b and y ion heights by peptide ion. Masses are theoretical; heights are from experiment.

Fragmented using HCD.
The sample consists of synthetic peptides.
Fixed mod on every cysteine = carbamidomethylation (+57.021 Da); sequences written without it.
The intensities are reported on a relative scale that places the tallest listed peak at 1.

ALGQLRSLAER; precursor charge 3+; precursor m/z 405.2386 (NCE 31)
175.119; 0.09 "y1+",
185.128; 0.04 "b2+",
375.199; 0.02 "y3+",
422.754; 0.04 "y7++",
486.783; 0.04 "y8++",
515.294; 1.00 "y9++",
571.836; 0.18 "y10++",
575.315; 0.03 "y5+",
726.426; 0.01 "b7+"

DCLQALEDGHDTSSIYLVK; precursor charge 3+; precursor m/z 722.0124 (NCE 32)
147.113; 0.26 "y1+",
246.181; 0.24 "y2+",
276.065; 1.00 "b2+",
359.265; 0.13 "y3+",
389.149; 0.16 "b3+",
517.208; 0.04 "b4+",
522.329; 0.13 "y4+",
581.809; 0.09 "y10++",
588.245; 0.07 "b5+",
610.320; 0.08 "y11++",
635.413; 0.01 "y5+",
667.833; 0.15 "y12++",
732.354; 0.15 "y13++",
788.896; 0.29 "y14++",
809.477; 0.06 "y7+",
824.415; 0.56 "y15++",
888.444; 0.18 "y16++",
910.524; 0.11 "y8+",
944.986; 0.30 "y17++",
1025.551; 0.14 "y9+",
1162.610; 0.04 "y10+",
1334.659; 0.05 "y12+",
1463.701; 0.06 "y13+"

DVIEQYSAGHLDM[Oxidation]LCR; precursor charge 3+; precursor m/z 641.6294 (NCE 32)
175.119; 0.12 "y1+",
215.103; 1.00 "b2+",
328.187; 0.21 "b3+",
335.150; 0.10 "y2+",
412.194; 0.01 "y6++",
448.234; 0.08 "y3+",
457.229; 0.05 "b4+",
480.723; 0.18 "y7++",
509.234; 0.18 "y8++",
544.752; 0.20 "y9++",
585.288; 0.02 "b5+",
588.268; 0.46 "y10++",
595.269; 0.17 "y4+",
669.800; 0.59 "y11++",
710.296; 0.28 "y5+",
733.829; 0.31 "y12++",
748.351; 0.03 "b6+",
798.351; 0.64 "y13++",
823.380; 0.40 "y6+",
854.893; 0.43 "y14++",
960.439; 0.13 "y7+",
1017.460; 0.25 "y8+",
1088.498; 0.15 "y9+",
1175.530; 0.21 "y10+",
1338.593; 0.09 "y11+"

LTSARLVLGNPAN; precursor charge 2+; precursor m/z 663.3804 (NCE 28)
133.061; 0.09 "y1+",
204.098; 0.04 "y2+",
215.139; 0.06 "b2+",
301.151; 0.82 "y3+",
415.194; 0.05 "y4+",
427.777; 0.01 "b8++",
472.215; 0.06 "y5+",
513.309; 0.25 "b10++",
529.309; 0.04 "b5+",
561.835; 0.17 "b11++",
585.299; 0.08 "y6+",
597.354; 0.07 "b12++",
642.393; 0.03 "b6+",
741.462; 0.23 "b7+",
854.546; 0.33 "b8+",
911.567; 0.11 "b9+",
1025.610; 1.00 "b10+",
1111.622; 0.04 "y11+",
1193.700; 0.04 "b12+"

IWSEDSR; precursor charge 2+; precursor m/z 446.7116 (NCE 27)
175.119; 0.03 "y1+",
262.151; 0.11 "y2+",
300.171; 0.14 "b2+",
377.178; 0.04 "y3+",
390.170; 0.03 "y6++",
506.221; 0.06 "y4+",
516.245; 0.01 "b4+",
593.253; 1.00 "y5+",
779.332; 0.32 "y6+"

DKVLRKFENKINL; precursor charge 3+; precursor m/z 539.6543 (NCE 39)
132.102; 0.95 "y1+",
244.129; 1.00 "b2+",
246.145; 0.81 "y2+",
343.198; 0.63 "b3+",
359.229; 0.07 "y3+",
444.277; 0.09 "b7++",
456.282; 0.14 "b4+",
508.798; 0.84 "b8++",
565.819; 0.35 "b9++",
581.341; 0.30 "y9++",
601.367; 0.09 "y5+",
612.383; 0.23 "b5+",
629.867; 0.91 "b10++",
637.883; 0.37 "y10++",
686.409; 0.47 "b11++",
687.417; 0.51 "y11++",
740.478; 0.16 "b6+",
743.430; 0.16 "b12++",
1016.589; 0.35 "b8+",
1130.632; 0.23 "b9+"

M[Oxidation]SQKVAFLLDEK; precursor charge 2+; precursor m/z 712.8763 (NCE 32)
147.113; 0.49 "y1+",
235.075; 0.26 "b2+",
276.155; 1.00 "y2+",
363.133; 0.45 "b3+",
391.182; 0.71 "y3+",
404.705; 0.06 "b7++",
461.247; 0.06 "b8++",
491.228; 0.14 "b4+",
504.266; 0.46 "y4+",
517.789; 0.01 "b9++",
531.813; 0.09 "y9++",
575.302; 0.03 "b10++",
590.297; 0.30 "b5+",
595.843; 0.04 "y10++",
617.350; 0.37 "y5+",
639.359; 0.14 "y11++",
661.334; 0.23 "b6+",
764.419; 0.39 "y6+",
808.402; 0.23 "b7+",
835.456; 0.90 "y7+",
921.486; 0.21 "b8+",
934.524; 0.77 "y8+",
1034.570; 0.08 "b9+",
1062.619; 0.44 "y9+",
1149.597; 0.19 "b10+",
1190.678; 0.07 "y10+",
1277.710; 0.06 "y11+"

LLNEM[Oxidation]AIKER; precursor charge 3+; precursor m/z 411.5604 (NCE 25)
175.119; 0.03 "y1+",
227.175; 0.09 "b2+",
304.162; 0.03 "y2+",
382.210; 0.04 "y6++",
432.257; 0.05 "y3+",
446.731; 0.07 "y7++",
503.753; 1.00 "y8++",
545.341; 0.03 "y4+",
560.295; 0.52 "y9++",
616.378; 0.05 "y5+",
763.413; 0.04 "y6+",
892.456; 0.02 "y7+"

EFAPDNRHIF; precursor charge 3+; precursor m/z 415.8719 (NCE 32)
166.086; 0.51 "y1+",
277.118; 0.05 "b2+",
279.170; 0.16 "y2+",
343.690; 0.21 "y5++",
348.155; 0.02 "b3+",
401.204; 0.10 "y6++",
416.229; 0.08 "y3+",
449.730; 1.00 "y7++",
484.223; 0.04 "b8++",
485.249; 0.20 "y8++",
572.330; 0.05 "y4+",
686.373; 0.33 "y5+",
801.400; 0.47 "y6+",
898.453; 0.18 "y7+"